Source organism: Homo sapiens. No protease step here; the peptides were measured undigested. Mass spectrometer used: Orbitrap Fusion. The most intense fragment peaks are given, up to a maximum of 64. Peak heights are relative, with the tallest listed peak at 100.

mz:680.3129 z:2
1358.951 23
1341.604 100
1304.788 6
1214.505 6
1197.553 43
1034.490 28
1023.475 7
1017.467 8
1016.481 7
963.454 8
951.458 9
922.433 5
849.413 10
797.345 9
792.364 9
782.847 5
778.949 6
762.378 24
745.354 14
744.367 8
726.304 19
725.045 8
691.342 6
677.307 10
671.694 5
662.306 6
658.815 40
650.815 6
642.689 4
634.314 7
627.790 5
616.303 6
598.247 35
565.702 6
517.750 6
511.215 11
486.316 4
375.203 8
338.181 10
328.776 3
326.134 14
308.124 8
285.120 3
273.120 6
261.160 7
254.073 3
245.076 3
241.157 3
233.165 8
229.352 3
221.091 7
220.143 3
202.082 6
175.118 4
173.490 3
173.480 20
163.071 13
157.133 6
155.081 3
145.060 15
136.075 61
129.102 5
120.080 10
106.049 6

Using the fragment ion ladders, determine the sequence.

A precursor at m/z 680.3129 with charge 2+ means a neutral mass of 1358.611 Da.

y series | from C-terminus | start H2O + H+ (19.018):
y1 106.049: +87.031 = S
y2 163.071: +57.022 = G
y3 326.134: +163.063 = Y
y 511.215: +185.081 = a gap that may be A + N, or G + Q (this step gives no order)
y 598.247: +87.032 = S
y 726.304: +128.057 = a gap that may be Q, or A + G (this step gives no order)
y 797.345: +71.041 = A
Spacing between the final y ion and MH+: 562.27 = a gap that this step does not resolve

Reading the b ions from the N-terminus, with a proton (1.007) as the start:
b2 261.160: +260.153 = a gap that may be F + L/I (this step gives no order)
b3 375.203: +114.043 = N
b 634.314: +259.111 = a gap that may be C + R, or M + Q (this step gives no order)
b 691.342: +57.028 = G
b 762.378: +71.036 = A
b 849.413: +87.035 = S
b 963.454: +114.041 = a mass that would fit N, or G + G
b 1034.490: +71.036 = A
b 1197.553: +163.063 = Y
From: last b ion; to: whole peptide (MH+ - H2O); difference: 144.05 = a gap that may be G + S (this step gives no order)

From b 375.203, y 797.345 and the neutral mass: 188.08 = a gap that may be G + M, or S + T (this step gives no order)

What the steps support is <gap 260.153>N<gap 188.08>AGAS<gap 114.041>AYGS; they leave the rest open.

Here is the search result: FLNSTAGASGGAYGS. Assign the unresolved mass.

260.153 = FL (calculated 260.152)
188.08 = ST (calculated 188.080)
114.041 = GG (calculated 114.043)
Total: 1358.610 Da calculated, 1358.611 Da from the precursor.

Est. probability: 99%
Annotation:
106.049: y_1
163.071: y_2
326.134: y_3
511.215: y_6
598.247: y_7
726.304: y_9
797.345: y_10
261.160: b_2
375.203: b_3
634.314: b_6
691.342: b_7
762.378: b_8
849.413: b_9
963.454: b_11
1034.490: b_12
1197.553: b_13
145.060: y_2-H2O
308.124: y_3-H2O
616.303: b_6-H2O
744.367: b_8-H2O
745.354: b_8-NH3
1016.481: b_12-H2O
1017.467: b_12-NH3
233.165: a_2
202.082: int(NS)
221.091: int(YG)
273.120: int(GASG)
120.080: Imm-F
136.075: Imm-Y